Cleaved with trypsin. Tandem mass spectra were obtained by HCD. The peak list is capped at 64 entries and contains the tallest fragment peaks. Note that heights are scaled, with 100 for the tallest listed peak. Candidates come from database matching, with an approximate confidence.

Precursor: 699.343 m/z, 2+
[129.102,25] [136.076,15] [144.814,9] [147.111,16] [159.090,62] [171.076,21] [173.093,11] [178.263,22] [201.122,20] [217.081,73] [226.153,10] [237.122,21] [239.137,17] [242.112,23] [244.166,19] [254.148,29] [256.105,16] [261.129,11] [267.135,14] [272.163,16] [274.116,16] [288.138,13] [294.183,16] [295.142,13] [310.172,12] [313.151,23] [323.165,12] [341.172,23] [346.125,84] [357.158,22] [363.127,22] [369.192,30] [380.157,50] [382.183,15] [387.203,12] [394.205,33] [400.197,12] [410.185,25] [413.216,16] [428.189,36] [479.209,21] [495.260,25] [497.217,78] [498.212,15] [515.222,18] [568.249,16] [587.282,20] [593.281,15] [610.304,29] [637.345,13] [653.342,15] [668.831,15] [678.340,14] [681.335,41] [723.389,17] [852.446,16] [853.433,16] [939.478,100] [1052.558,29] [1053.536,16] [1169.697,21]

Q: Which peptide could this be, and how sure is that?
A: TDEISETNTIFK, probability 99%

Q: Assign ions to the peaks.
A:
939.478,y(8)
346.125,b(3)
217.081,b(2)
1052.558,y(9)
129.102,y(1)-H2O
147.111,y(1)
294.183,y(2)
852.446,y(7)

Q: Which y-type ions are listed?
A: y1, y2, y7, y8 and y9.

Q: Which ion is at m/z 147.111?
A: That's y(1) at m/z 147.111, in other words the last residue (K), charge 1+.